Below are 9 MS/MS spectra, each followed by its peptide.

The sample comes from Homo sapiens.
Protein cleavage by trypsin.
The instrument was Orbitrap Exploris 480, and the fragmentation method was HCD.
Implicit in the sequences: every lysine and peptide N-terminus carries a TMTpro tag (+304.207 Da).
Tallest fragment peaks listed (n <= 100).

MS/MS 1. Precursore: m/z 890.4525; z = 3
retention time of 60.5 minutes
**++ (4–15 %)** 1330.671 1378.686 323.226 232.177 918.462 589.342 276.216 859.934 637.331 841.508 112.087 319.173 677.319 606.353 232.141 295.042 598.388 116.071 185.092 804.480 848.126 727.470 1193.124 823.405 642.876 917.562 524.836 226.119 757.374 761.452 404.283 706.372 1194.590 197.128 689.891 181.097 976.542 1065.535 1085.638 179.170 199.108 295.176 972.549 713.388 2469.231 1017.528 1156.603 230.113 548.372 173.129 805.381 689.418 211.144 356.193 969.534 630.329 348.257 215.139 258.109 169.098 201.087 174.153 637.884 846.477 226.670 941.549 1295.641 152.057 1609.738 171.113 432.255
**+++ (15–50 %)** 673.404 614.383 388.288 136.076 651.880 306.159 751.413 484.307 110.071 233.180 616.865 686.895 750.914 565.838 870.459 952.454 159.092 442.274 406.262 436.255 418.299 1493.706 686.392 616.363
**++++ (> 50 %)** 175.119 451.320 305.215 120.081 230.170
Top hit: MKIDDM[Oxidation]M[Oxidation]FVLQGQWMR [almost certain]
Mods: oxidation on M6 and oxidation on M7 | Intensity explained: 23% | Organism: Homo sapiens
Ions assigned:
* 112.087 = Imm-R-NH3
* 120.081 = Imm-F
* 159.092 = Imm-W
* 175.119 = y1
* 305.215 = whole tag
* 306.159 = y2
* 436.255 = b1
* 606.353 = b5 2+
* 677.319 = y5
* 805.381 = y6
* 918.462 = y7
* 1017.528 = y8

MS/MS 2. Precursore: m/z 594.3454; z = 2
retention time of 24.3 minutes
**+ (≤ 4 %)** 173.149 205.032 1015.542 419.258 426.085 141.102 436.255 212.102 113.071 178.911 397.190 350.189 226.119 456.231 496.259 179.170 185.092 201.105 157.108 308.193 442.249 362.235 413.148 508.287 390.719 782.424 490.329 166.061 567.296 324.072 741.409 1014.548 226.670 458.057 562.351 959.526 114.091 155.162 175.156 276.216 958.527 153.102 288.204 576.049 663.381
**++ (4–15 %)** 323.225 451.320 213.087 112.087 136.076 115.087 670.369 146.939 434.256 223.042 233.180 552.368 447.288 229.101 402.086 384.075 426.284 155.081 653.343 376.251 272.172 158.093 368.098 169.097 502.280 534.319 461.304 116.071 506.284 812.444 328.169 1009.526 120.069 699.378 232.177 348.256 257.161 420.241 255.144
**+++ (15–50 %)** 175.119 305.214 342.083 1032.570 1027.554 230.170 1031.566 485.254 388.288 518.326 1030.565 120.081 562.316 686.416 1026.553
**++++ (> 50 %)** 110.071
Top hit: AAAPAPMVR [almost certain]
Mods: only the fixed ones | Intensity explained: 25% | Organism: Homo sapiens
Ions assigned:
* 112.087 = Imm-R-NH3
* 157.108 = y1-H2O
* 158.093 = y1-NH3
* 175.119 = y1
* 257.161 = y2-NH3
* 305.214 = whole tag
* 348.256 = a1
* 376.251 = b1
* 447.288 = b2
* 485.254 = y4-NH3
* 490.329 = a3
* 502.280 = y4
* 518.326 = b3
* 653.343 = y6-NH3
* 670.369 = y6
* 686.416 = b5
* 741.409 = y7
* 812.444 = y8

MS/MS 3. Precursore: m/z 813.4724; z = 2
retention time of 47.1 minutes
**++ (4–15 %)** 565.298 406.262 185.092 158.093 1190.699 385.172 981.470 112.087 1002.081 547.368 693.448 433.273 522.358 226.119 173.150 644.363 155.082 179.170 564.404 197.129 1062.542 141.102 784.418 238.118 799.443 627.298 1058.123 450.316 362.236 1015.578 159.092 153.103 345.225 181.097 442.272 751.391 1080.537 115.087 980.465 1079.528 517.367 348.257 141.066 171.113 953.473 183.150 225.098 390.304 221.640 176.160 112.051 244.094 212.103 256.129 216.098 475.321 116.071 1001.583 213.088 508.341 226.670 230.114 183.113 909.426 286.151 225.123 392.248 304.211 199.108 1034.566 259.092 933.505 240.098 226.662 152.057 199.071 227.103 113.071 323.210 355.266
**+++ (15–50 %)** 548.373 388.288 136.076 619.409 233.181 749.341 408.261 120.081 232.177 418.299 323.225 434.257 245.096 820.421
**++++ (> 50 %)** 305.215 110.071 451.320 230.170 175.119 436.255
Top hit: MPTGEIEIK [almost certain]
Mods: only the fixed ones | Intensity explained: 21% | Organism: Homo sapiens
Ions assigned:
* 305.215 = whole tag
* 408.261 = a1
* 436.255 = b1
* 451.320 = y1
* 564.404 = y2
* 693.448 = y3
* 820.421 = b5
* 933.505 = b6
* 1062.542 = b7
* 1190.699 = y8

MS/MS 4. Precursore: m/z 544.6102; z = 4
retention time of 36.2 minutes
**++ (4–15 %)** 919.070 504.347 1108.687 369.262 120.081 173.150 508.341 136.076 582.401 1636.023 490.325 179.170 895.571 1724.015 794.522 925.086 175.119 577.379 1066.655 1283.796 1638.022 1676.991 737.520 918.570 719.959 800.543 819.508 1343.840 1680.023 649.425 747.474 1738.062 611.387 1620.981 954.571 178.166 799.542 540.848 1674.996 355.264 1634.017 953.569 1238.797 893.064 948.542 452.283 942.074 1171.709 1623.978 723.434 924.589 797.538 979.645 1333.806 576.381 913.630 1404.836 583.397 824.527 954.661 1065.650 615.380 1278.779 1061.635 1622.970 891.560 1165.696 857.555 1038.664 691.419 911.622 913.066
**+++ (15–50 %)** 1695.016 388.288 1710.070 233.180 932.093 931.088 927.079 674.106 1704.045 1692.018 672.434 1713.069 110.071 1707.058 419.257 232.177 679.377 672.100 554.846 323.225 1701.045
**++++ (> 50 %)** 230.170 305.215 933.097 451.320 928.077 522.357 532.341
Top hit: KLEELKAK [highly likely]
Mods: only the fixed ones | Intensity explained: 17%
Ions assigned:
* 305.215 = whole tag
* 369.262 = b1 2+
* 451.320 = y1
* 490.325 = b3 2+
* 504.347 = y2-H2O
* 522.357 = y2
* 554.846 = b4 2+
* 611.387 = b5 2+
* 719.959 = y7 2+
* 737.520 = b1
* 954.661 = y3
* 979.645 = b3
* 1108.687 = b4

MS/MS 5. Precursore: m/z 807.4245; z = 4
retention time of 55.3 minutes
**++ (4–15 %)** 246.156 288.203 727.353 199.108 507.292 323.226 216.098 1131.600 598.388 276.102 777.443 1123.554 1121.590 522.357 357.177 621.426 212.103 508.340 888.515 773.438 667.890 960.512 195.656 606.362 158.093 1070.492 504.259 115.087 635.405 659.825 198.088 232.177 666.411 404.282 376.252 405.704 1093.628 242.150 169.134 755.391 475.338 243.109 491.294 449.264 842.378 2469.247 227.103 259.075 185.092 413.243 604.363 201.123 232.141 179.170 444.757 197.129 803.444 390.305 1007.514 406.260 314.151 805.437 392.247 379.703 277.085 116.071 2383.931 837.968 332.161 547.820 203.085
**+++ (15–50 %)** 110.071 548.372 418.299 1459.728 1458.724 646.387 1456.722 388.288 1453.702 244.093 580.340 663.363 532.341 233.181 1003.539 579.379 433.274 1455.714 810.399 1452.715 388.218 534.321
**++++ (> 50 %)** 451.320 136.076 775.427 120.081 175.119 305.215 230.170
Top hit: INNEIDQLMNQM[Oxidation]QQIETQQRK [highly likely]; alternatively INNEIDQLM[Oxidation]NQMQQIETQQRK [less likely]
Mods: oxidation on M12 | Intensity explained: 24% | Organism: Homo sapiens
Ions assigned for the first candidate:
* 305.215 = whole tag
* 390.305 = a1
* 418.299 = b1
* 451.320 = y1
* 532.341 = b2
* 646.387 = b3
* 667.890 = y8 2+
* 773.438 = y10-CH4SO 2+
* 775.427 = b4
* 805.437 = y10 2+
* 888.515 = b5
* 1003.539 = b6
* 1093.628 = y6
* 1131.600 = b7

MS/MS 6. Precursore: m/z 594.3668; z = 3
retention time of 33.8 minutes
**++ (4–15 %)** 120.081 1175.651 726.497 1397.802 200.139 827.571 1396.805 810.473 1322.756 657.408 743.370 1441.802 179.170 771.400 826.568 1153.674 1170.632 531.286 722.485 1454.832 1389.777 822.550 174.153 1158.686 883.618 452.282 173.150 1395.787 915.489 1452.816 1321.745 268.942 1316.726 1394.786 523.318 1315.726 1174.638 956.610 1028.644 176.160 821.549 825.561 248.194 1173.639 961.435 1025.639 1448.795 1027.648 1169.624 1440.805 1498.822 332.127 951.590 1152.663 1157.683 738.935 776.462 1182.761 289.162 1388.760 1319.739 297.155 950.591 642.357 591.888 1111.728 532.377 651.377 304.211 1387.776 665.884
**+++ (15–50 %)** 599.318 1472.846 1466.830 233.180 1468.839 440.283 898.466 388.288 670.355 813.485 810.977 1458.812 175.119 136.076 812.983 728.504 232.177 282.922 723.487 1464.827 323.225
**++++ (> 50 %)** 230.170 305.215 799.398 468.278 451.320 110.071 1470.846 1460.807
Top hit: YMAEVKK [almost certain]
Mods: only the fixed ones | Intensity explained: 30% | Organism: Homo sapiens
Ions assigned:
* 136.076 = Imm-Y
* 305.215 = whole tag
* 332.127 = internal-MAE
* 440.283 = a1
* 451.320 = y1
* 468.278 = b1
* 591.888 = y5 2+
* 599.318 = b2
* 642.357 = a3
* 657.408 = y6 2+
* 665.884 = b6 2+
* 670.355 = b3
* 771.400 = a4
* 799.398 = b4
* 883.618 = y2
* 898.466 = b5
* 1111.728 = y4
* 1182.761 = y5

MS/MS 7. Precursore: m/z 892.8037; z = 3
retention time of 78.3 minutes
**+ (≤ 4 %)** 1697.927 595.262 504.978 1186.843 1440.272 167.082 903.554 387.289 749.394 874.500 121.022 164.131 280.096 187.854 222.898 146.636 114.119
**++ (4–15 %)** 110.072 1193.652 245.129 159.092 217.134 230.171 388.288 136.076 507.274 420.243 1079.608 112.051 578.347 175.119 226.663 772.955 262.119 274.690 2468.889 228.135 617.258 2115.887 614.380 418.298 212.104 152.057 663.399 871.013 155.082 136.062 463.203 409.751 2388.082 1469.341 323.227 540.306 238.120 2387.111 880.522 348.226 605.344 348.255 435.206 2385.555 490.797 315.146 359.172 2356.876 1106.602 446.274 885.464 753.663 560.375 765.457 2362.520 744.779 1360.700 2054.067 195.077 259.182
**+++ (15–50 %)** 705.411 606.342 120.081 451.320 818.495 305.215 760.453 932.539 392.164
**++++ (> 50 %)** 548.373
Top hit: DSVVLNFNPFM[Oxidation]AFNPDPK [almost certain]
Mods: oxidation on M11 | Intensity explained: 57% | Organism: Homo sapiens
Ions assigned:
* 120.081 = Imm-F
* 212.104 = internal-NP
* 217.134 = internal-PF-CO
* 228.135 = internal-LN
* 245.129 = internal-PF
* 262.119 = internal-NF
* 274.690 = y2 2+
* 305.215 = whole tag
* 359.172 = internal-FNP
* 392.164 = internal-PFM[Oxidation]
* 420.243 = b1
* 451.320 = y1
* 463.203 = internal-PFM[Oxidation]A
* 507.274 = b2
* 548.373 = y2
* 578.347 = a3
* 606.342 = b3
* 663.399 = y3
* 705.411 = b4
* 760.453 = y4
* 818.495 = b5
* 874.500 = y5
* 932.539 = b6
* 1079.608 = b7
* 1193.652 = b8

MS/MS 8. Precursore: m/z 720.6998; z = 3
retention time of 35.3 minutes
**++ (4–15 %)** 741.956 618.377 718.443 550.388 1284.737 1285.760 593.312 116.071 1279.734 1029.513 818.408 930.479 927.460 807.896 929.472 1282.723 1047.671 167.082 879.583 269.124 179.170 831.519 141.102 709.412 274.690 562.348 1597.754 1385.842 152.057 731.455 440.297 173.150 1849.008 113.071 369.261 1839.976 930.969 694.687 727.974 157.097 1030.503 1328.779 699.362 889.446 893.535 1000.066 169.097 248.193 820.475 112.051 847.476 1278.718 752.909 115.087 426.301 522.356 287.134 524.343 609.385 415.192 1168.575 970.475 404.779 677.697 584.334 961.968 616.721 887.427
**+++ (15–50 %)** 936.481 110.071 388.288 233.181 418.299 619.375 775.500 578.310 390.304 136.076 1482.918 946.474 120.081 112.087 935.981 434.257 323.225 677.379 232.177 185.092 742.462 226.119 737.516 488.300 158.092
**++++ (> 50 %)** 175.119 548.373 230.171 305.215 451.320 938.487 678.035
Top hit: IGSGVERM[Oxidation]GAGM[Oxidation]GFGLER [highly likely]
Mods: oxidation on M8 and oxidation on M12 | Intensity explained: 21% | Organism: Homo sapiens
Ions assigned:
* 112.087 = Imm-R-NH3
* 120.081 = Imm-F
* 158.092 = y1-NH3
* 175.119 = y1
* 287.134 = y2-NH3
* 305.215 = whole tag
* 390.304 = a1
* 418.299 = b1
* 562.348 = b3
* 619.375 = b4
* 718.443 = b5
* 946.474 = y10-CH4SO

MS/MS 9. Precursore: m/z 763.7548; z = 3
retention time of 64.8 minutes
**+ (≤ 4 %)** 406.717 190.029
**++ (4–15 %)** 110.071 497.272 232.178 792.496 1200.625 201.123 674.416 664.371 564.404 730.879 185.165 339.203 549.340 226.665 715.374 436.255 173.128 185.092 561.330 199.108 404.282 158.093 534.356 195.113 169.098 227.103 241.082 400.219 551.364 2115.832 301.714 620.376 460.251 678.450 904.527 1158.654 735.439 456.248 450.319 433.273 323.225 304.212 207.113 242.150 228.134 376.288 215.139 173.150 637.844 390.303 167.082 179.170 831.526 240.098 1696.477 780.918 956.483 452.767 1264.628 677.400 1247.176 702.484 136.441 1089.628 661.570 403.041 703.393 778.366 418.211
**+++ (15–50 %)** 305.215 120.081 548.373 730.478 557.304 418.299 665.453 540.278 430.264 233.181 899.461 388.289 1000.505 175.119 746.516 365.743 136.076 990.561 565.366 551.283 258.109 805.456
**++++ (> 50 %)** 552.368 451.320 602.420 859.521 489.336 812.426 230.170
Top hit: LAIQEMVSLTSPSAPPTSR [almost certain]
Mods: only the fixed ones | Intensity explained: 38%
Ions assigned:
* 158.093 = y1-NH3
* 175.119 = y1
* 305.215 = whole tag
* 390.303 = a1
* 406.717 = y8 2+
* 418.299 = b1
* 460.251 = y4
* 489.336 = b2
* 540.278 = y5-NH3
* 551.283 = internal-PSAPPT
* 557.304 = y5
* 602.420 = b3
* 702.484 = a4
* 715.374 = y7
* 730.478 = b4
* 812.426 = y8
* 831.526 = a5
* 859.521 = b5
* 899.461 = y9
* 990.561 = b6
* 1000.505 = y10
* 1089.628 = b7
* 1158.654 = b8-H2O
* 1200.625 = y12